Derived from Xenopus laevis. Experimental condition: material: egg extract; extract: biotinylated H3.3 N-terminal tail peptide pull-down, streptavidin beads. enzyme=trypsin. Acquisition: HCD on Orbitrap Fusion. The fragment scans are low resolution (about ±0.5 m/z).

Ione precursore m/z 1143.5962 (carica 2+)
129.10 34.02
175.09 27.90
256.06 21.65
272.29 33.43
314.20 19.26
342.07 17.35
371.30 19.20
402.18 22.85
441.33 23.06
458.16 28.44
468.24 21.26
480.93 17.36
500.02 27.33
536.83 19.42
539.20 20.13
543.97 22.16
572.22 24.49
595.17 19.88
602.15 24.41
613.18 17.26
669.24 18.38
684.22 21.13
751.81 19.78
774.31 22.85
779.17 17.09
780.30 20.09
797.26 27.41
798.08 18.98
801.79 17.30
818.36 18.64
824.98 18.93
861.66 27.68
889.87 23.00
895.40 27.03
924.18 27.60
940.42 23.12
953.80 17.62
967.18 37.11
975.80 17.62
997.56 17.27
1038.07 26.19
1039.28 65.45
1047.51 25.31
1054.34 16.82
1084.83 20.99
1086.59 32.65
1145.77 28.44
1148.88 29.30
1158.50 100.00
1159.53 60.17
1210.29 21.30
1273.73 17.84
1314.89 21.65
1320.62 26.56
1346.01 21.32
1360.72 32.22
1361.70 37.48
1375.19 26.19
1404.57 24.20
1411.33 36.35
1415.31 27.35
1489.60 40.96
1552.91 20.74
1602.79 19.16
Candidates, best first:
1. AESLGILLESDPSISNSSLTPR	strong, 90%
Molecular formula: C97H164N26O37; Calculated monoisotopic mass: 2285.1751 Da; Precursor error: +1.2 ppm; Precursor neutral mass: 2285.178 Da; Order taken from the database: A1-G5, P12-S15, N16-T20
Assignments: 175.09 [y1], 272.29 [y2], 458.16 [b5], 468.24 [y4-H2O], 684.22 [b7], 774.31 [y7], 797.26 [b8], 801.79 [y15^2], 1158.50 [y11], 1159.53 [y11+i], 1273.73 [y12], 1360.72 [y13], 1489.60 [y14], 1602.79 [y15]